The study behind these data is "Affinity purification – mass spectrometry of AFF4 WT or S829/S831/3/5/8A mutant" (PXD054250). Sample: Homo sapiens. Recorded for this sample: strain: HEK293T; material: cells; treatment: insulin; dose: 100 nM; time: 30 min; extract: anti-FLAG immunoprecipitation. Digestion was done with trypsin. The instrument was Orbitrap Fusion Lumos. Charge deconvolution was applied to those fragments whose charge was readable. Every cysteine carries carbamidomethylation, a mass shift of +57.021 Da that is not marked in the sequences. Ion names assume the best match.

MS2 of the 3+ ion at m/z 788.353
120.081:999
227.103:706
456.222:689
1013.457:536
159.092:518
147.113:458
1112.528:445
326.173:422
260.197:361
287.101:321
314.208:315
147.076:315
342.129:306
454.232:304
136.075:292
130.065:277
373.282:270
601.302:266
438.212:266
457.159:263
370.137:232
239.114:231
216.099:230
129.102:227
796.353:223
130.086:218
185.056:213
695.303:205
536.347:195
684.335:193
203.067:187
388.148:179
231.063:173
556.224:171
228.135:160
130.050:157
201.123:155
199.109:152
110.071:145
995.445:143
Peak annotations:
imm(H) 110.071
imm(F) 120.081
y_1-NH3 130.050
y_1 147.076
imm(W) 159.092
int PE-CO 199.109
a_2 203.067
int PE 227.103
int VQ 228.135
b_2 231.063
int HT 239.114
int PEV 326.173
int DPE 342.129
y_4-H2O 438.212
int PEVQ 454.232
y_4 456.222
b_4 457.159
b_5 556.224
int PEVQF 601.302
y_6 684.335
y_9-H2O 995.445
y_9 1013.457
y_10 1112.528
Matches:
* DDPEVQFSWFVDDVEVHTAQ [fairly confident, 90%]
Theoretical neutral mass: 2362.0390 Da; Share of listed intensity explained: 64%; Bonds covered: 8 of 19; Cleavage: one end was not made by the enzyme; Order not fixed by the main ion series: P3-E4, Q6-F10, D12-V14, E15-V16, H17-A19